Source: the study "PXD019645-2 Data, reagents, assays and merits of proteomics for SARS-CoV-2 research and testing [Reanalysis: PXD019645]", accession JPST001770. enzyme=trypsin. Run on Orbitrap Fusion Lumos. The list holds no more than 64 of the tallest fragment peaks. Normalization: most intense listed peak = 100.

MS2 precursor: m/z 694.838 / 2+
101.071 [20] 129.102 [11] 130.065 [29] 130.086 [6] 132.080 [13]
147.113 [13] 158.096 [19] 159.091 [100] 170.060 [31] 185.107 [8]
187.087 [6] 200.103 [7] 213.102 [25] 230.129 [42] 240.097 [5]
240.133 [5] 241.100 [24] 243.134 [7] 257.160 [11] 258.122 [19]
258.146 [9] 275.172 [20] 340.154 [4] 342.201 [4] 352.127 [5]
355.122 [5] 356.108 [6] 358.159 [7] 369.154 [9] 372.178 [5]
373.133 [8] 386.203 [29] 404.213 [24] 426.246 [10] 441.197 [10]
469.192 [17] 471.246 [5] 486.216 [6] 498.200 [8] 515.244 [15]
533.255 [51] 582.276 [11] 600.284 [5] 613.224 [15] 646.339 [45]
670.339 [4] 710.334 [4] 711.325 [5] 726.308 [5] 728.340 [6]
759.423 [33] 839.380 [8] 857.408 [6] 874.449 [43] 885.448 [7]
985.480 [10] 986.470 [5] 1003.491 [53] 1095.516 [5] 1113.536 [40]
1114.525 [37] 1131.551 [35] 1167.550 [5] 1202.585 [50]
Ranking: {"WAQEDLLEEQK": "high, 99%"}
Intensity explained: 70%; Order not fixed by the main ion series: none
Fragment assignments: immonium W = 159.091 | y8 = 1003.491 | y4 = 533.255 | y10 = 1202.585 | y5 = 646.339 | y7 = 874.449 | a2 = 230.129 | y9-H2O = 1113.536 | y9 = 1131.551 | y6 = 759.423 | y3-H2O = 386.203 | y3 = 404.213 | y2 = 275.172 | immonium Q = 101.071 | b2 = 258.122 | y4-H2O = 515.244 | b5-NH3 = 613.224 | y1 = 147.113 | y2-H2O = 257.160 | y1-H2O = 129.102 | y2-NH3 = 258.146 | b3-NH3 = 369.154 | int. QED = 373.133 | b4-NH3 = 498.200 | int. EDL = 358.159 | int. LE = 243.134 | int. AQ = 200.103 | y1-NH3 = 130.086 | int. QEDL = 486.216 | b6-NH3 = 726.308 | y8-NH3 = 986.470 | int. EDLL = 471.246 | int. LEE = 372.178 | int. QED-H2O = 355.122 | int. DLL = 342.201